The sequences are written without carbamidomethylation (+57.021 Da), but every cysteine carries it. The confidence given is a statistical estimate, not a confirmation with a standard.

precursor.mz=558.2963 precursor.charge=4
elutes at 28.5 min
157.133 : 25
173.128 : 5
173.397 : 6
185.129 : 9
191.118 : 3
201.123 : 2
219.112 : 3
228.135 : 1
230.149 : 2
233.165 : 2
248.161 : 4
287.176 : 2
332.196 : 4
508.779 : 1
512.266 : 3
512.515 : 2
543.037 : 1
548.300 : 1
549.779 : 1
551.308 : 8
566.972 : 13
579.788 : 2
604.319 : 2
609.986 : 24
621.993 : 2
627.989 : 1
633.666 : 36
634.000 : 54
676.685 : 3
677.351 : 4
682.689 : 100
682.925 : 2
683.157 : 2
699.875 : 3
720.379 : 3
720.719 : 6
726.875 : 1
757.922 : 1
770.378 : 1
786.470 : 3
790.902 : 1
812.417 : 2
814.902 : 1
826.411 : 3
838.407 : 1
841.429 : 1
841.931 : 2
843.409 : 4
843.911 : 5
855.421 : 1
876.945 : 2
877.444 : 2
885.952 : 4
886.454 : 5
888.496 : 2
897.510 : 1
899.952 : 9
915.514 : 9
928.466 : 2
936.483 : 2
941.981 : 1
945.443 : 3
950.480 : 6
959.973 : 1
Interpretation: ALFAQ(deam)GSRPAEGRPELMGITK
Assignment confidence: high
Modifications: deamidation on Q5
Mass error: -0.7 ppm
Matched intensity: 72%
Bonds covered: 10 of 20
From protein: DNA-directed RNA polymerase subunit beta' (rpoC, A0A0D8FX28)
Protein positions: 1173-1193
Organism: Ferrimicrobium acidiphilum
Neutral mass: 2229.156 Da
Order taken from the database: A1-L2, G6-R8, P9-E11, G12-R13, E15-L16, M17-I19, T20-K21
Fragment assignments: 682.69 y19³⁺ | 634.00 y18³⁺ 13C | 633.67 y18³⁺ | 157.13 a2 | 609.99 y17³⁺ | 566.97 y16³⁺ | 185.13 b2 | 551.31 y10²⁺ | 332.20 b3 | 248.16 y2 | 191.12 FA-CO internal | 720.38 b14²⁺ | 219.11 FA internal | 512.27 y19⁴⁺ | 699.88 y13²⁺ | 841.93 b16²⁺ 13C | 201.12 y4-NH3²⁺ | 512.52 y19⁴⁺ 13C | 888.50 y8 | 230.15 y2-H2O | 841.43 b16²⁺

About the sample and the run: Sample species: Ferrimicrobium acidiphilum DSM 19497. Recorded for this sample: run type: fraction series; strain: DSM 19497; material: cells; fraction: basic reverse phase fraction 11. Proteins were cut into peptides with trypsin. MS instrument: Orbitrap Fusion | fragmentation: HCD.